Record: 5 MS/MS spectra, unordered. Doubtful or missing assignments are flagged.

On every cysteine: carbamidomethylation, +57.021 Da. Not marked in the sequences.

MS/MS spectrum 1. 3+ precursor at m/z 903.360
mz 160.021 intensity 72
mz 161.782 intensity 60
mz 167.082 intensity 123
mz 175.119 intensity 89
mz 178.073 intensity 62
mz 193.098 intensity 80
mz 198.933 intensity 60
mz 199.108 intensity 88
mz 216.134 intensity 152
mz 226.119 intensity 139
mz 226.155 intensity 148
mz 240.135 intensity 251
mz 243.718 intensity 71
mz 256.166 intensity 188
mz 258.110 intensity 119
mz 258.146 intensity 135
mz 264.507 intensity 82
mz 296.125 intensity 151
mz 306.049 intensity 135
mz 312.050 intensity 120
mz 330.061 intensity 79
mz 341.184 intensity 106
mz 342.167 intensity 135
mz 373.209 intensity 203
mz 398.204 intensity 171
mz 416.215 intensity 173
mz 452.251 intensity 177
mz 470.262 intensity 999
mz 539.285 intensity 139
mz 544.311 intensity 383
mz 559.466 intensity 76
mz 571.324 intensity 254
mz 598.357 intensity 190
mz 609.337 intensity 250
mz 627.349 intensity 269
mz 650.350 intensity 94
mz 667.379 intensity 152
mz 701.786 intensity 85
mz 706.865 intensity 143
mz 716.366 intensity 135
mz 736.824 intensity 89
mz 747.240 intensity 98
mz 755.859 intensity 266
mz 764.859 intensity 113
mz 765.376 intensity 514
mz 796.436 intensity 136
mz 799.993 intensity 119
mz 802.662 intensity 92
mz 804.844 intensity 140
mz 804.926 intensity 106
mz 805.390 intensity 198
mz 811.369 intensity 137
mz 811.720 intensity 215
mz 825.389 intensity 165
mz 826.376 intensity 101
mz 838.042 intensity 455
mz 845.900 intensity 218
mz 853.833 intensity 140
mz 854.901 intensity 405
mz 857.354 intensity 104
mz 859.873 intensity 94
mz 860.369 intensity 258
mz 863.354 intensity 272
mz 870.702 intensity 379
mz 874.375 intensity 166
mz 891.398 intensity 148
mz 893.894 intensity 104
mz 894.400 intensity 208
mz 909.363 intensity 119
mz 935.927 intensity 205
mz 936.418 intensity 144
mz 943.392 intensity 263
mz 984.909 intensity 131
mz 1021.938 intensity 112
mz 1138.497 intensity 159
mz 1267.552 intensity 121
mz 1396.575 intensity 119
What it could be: {"ASKEKT[Phospho]PS[Phospho]PKEEDEEPES[Phospho]PPEK": "90%", "AS[Phospho]KEKTPS[Phospho]PKEEDEEPES[Phospho]PPEK": "10%"}
Assigned peaks, taking the likeliest candidate: 216.134 int(SK) | 226.155 int(PK) | 258.146 y2-H2O+ | 373.209 y3+ | 398.204 b4-H2O+ | 416.215 b4+ | 452.251 y4-H2O+ | 470.262 y4+ | 539.285 y5-H3PO4+ | 544.311 b5+ | 627.349 b6-H3PO4+ | 765.376 y7-H3PO4+ | 811.369 y14-H3PO4++ | 863.354 y7+ | 870.702 parent-H3PO4+++ | 874.375 b15-H3PO4++ | 891.398 b8-H3PO4+ | 943.392 y16-H3PO4++ | 1138.497 y10-H3PO4+ | 1396.575 y12-H3PO4+

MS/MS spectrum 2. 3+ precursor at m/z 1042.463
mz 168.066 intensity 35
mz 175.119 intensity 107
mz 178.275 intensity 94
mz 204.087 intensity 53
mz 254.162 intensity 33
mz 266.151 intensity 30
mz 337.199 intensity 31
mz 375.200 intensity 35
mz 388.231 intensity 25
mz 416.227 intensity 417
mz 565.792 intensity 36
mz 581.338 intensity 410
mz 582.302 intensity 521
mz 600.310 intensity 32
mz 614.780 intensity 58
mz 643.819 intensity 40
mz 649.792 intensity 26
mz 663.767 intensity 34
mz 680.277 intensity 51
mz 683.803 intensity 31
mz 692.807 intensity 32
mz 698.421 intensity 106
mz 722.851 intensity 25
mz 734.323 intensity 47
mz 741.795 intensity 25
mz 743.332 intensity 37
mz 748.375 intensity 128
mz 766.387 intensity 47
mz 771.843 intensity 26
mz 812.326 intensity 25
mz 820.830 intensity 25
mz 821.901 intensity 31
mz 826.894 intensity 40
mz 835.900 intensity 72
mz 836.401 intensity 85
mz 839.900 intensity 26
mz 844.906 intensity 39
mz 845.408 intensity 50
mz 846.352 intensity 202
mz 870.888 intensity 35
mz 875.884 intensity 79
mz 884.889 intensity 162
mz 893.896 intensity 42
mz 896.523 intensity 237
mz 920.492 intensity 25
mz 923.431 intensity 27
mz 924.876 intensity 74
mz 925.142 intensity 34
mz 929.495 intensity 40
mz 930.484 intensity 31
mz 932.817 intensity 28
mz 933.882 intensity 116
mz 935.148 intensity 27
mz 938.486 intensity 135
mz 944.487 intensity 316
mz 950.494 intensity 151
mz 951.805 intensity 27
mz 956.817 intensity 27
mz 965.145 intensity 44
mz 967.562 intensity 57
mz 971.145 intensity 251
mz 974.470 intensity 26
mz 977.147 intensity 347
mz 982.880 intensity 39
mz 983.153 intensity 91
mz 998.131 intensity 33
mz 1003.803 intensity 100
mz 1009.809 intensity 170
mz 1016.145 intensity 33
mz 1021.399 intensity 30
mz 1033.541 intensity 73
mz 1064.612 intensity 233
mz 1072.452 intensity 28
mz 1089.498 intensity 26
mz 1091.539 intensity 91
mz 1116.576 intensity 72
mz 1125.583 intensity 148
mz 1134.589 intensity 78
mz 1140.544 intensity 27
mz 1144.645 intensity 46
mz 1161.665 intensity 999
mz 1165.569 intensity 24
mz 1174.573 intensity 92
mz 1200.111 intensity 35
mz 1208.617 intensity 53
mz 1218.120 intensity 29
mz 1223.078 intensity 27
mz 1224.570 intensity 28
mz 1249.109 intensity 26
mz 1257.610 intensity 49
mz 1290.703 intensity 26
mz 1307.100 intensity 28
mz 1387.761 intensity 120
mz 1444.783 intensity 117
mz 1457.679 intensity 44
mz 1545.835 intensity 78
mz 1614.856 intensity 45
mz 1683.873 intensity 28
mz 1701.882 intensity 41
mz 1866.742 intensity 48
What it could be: {"SATRPS[Phospho]PS[Phospho]PERSS[Phospho]TGPEPPAPTPLLAER": "65%", "SATRPS[Phospho]PS[Phospho]PERS[Phospho]STGPEPPAPTPLLAER": "30%"}
Assigned peaks, taking the likeliest candidate: 175.119 y1+ | 254.162 int(RP) | 266.151 int(PPA) | 375.200 y3+ | 388.231 a4+ | 416.227 b4+ | 581.338 y11++ | 582.302 b6-H3PO4+ | 614.780 b11-H3PO4++ | 663.767 b11++ | 680.277 b6+ | 698.421 y6+ | 741.795 b13-H3PO4++ | 820.830 b15-H3PO4++ | 846.352 b8-H3PO4+ | 896.523 y8+ | 929.495 y18-H3PO4++ | 933.882 b17-H3PO4++ | 967.562 y9+ | 1009.809 parent-H3PO4+++ | 1064.612 y10+ | 1072.452 b10-H3PO4+ | 1091.539 y20++ | 1144.645 y11-NH3+ | 1161.665 y11+ | 1174.573 y22-H3PO4++ | 1290.703 y12+ | 1387.761 y13+ | 1444.783 y14+ | 1545.835 y15+ | 1614.856 y16-H3PO4+ | 1701.882 y17-H3PO4+ | 1866.742 b17-H3PO4+

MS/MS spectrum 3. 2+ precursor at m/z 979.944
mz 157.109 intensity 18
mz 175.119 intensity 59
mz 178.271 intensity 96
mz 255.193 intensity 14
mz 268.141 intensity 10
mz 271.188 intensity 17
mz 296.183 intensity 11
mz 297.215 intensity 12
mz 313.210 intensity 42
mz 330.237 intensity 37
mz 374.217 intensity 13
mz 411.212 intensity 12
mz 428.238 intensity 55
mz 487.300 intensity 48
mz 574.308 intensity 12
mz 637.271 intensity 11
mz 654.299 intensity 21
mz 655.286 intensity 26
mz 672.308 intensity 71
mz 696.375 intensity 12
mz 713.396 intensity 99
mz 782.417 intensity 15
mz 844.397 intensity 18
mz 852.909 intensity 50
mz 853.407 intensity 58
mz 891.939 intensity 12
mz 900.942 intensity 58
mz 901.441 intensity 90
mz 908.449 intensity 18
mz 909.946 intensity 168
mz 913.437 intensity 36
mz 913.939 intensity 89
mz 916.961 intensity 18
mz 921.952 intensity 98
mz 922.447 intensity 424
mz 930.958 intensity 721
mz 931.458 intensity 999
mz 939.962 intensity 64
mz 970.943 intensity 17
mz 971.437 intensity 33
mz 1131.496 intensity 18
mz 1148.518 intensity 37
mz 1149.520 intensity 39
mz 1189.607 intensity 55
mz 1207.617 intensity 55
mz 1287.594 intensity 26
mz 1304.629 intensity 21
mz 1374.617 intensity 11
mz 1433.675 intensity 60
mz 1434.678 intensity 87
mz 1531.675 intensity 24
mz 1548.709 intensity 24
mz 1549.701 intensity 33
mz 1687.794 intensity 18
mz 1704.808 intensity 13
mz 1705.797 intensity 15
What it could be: {"RRDEDMLYS[Phospho]PELAQR": "99%"}
Assigned peaks: 157.109 y1-H2O+ | 175.119 y1+ | 296.183 b2-NH3+ | 313.210 b2+ | 374.217 y3+ | 411.212 b3-NH3+ | 428.238 b3+ | 487.300 y4+ | 654.299 b5-H2O+ | 655.286 b5-NH3+ | 672.308 b5+ | 696.375 y6-NH3+ | 713.396 y6+ | 782.417 y7-H3PO4+ | 852.909 y14-H3PO4++ | 853.407 y14-H3PO4++ iso1 | 930.958 parent-H3PO4++ | 931.458 parent-H3PO4++ iso1 | 970.943 parent-H2O++ | 971.437 parent-NH3++ | 1148.518 b9-H3PO4+ | 1149.520 b9-H3PO4+ iso1 | 1189.607 y10-H3PO4+ | 1287.594 y10+ | 1304.629 y11-H3PO4+ | 1374.617 b11-H3PO4+ | 1433.675 y12-H3PO4+ | 1434.678 y12-H3PO4+ iso1 | 1548.709 y13-H3PO4+ | 1549.701 y13-H3PO4+ iso1 | 1704.808 y14-H3PO4+ | 1705.797 y14-H3PO4+ iso1

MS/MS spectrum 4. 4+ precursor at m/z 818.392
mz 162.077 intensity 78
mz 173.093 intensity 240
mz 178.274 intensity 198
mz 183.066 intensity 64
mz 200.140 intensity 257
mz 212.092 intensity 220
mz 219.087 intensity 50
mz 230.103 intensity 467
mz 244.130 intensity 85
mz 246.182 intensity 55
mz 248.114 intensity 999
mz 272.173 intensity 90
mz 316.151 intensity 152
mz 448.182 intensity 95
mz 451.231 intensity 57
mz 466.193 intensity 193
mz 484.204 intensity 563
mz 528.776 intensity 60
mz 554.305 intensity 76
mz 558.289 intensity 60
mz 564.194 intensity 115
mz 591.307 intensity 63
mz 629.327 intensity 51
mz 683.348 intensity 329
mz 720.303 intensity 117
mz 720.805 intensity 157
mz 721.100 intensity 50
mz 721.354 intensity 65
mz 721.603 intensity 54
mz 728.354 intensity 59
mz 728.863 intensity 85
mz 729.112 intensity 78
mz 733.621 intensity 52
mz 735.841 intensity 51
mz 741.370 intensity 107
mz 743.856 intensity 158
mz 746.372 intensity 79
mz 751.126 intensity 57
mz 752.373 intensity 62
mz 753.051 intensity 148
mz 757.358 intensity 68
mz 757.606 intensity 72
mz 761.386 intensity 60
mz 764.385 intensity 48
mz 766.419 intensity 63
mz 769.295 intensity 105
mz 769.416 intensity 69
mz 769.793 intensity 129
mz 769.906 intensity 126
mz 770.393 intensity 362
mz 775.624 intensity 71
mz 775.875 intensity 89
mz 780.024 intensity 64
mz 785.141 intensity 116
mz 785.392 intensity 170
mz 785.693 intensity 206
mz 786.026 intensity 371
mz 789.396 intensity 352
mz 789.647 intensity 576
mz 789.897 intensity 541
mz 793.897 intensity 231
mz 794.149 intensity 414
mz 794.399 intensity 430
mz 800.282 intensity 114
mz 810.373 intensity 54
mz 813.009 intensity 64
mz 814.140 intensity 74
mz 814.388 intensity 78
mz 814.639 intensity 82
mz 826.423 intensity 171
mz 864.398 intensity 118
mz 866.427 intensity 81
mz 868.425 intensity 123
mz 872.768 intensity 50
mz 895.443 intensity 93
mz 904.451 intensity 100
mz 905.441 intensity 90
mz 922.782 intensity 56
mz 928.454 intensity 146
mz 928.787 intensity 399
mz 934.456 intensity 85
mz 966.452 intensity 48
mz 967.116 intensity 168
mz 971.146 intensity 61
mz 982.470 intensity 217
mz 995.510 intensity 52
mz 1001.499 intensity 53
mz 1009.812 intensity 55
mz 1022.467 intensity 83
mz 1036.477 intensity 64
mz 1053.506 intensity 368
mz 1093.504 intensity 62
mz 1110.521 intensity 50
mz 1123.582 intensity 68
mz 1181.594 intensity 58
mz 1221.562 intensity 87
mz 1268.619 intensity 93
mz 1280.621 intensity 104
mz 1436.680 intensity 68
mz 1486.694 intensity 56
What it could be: {"TAAKGEAAAERPGEAAVASS[Phospho]PSKANGQENGHVK": "60%", "TAAKGEAAAERPGEAAVAS[Phospho]SPSKANGQENGHVK": "35%"}
Assigned peaks, taking the likeliest candidate: 173.093 b2+ | 244.130 b3+ | 246.182 y2+ | 528.776 b11++ | 554.305 y5+ | 558.289 b6+ | 591.307 y11++ | 629.327 b7+ | 683.348 y6+ | 741.370 b16++ | 757.606 y30++++ | 793.897 parent-H3PO4++++ | 794.149 parent-H3PO4++++ iso1 | 794.399 parent-H3PO4++++ iso2 | 810.373 y15++ | 814.140 parent-NH3++++ | 814.388 parent-NH3++++ iso1 | 814.639 parent-NH3++++ iso2 | 826.423 b18++ | 868.425 y8+ | 904.451 b20-H3PO4++ | 966.452 y19++ | 967.116 y29+++ | 982.470 y9+ | 1009.812 y30+++ | 1022.467 y20-NH3++ | 1036.477 y10-NH3+ | 1053.506 y10+ | 1181.594 y11+ | 1221.562 b26-H2O++ | 1268.619 y12+

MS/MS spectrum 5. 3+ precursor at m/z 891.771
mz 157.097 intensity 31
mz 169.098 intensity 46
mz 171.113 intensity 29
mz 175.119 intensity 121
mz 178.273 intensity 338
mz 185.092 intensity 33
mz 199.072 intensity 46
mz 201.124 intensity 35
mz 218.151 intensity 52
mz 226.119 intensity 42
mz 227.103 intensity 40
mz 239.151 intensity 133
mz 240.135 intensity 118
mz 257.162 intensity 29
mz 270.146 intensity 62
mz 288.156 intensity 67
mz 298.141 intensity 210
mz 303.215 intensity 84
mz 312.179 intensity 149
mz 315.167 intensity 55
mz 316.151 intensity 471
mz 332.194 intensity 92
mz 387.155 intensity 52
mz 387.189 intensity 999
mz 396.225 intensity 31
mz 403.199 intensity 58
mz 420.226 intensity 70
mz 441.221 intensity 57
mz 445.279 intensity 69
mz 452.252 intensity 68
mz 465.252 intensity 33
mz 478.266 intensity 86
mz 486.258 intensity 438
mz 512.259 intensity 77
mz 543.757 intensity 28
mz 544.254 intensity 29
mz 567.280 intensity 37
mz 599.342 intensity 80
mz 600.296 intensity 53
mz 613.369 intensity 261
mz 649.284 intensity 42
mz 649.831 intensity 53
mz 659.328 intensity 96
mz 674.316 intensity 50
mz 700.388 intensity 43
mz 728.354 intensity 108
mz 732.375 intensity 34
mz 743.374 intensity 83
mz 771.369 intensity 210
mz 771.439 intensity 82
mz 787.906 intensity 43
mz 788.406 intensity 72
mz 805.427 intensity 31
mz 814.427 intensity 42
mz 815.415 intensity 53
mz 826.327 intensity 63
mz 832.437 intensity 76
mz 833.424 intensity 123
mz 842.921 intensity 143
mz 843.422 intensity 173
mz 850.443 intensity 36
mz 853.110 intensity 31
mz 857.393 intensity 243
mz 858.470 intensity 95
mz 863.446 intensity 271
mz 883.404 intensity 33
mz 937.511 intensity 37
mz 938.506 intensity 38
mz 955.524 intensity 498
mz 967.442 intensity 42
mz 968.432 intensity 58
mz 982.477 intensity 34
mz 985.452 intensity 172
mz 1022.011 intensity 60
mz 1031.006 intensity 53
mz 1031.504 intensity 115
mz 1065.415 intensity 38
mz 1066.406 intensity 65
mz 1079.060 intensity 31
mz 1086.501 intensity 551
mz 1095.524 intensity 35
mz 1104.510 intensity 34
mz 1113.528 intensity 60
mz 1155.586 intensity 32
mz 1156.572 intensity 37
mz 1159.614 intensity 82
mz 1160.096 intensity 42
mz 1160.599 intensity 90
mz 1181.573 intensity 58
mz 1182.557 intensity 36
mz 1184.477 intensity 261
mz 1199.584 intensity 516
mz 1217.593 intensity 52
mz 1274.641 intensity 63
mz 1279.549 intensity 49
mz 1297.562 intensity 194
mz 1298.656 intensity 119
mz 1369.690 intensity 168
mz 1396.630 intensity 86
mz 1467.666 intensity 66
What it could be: {"QKYLS[Phospho]FTPPEKDGFPSGTPALNAK": "50%", "QKYLSFT[Phospho]PPEKDGFPSGTPALNAK": "50%"}
Assigned peaks, taking the likeliest candidate: 201.124 y2-NH3+ | 218.151 y2+ | 239.151 b2-H2O+ | 240.135 b2-NH3+ | 257.162 b2+ | 270.146 int(TPA) | 315.167 y3-NH3+ | 332.194 y3+ | 396.225 int(PALN) | 403.199 b3-NH3+ | 420.226 b3+ | 445.279 y4+ | 452.252 int(PPEK) | 478.266 y10++ | 567.280 int(PPEKD) | 613.369 y6+ | 674.316 int(PEKDGF) | 771.439 y8+ | 850.443 b7-H3PO4+ | 858.470 y9+ | 863.446 y17++ | 937.511 y10-H2O+ | 938.506 y10-NH3+ | 955.524 y10+ | 1022.011 y20-H3PO4++ | 1159.614 y12+ | 1160.096 y22-H3PO4++ | 1160.599 y22-H3PO4++ iso1 | 1274.641 y13+

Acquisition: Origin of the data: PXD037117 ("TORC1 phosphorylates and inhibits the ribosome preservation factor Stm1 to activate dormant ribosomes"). Species in the dataset: Saccharomyces cerevisiae and Homo sapiens. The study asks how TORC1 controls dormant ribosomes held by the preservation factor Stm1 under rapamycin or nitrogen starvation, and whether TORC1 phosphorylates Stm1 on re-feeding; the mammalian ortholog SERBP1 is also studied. Spectrometer: Orbitrap Fusion Lumos.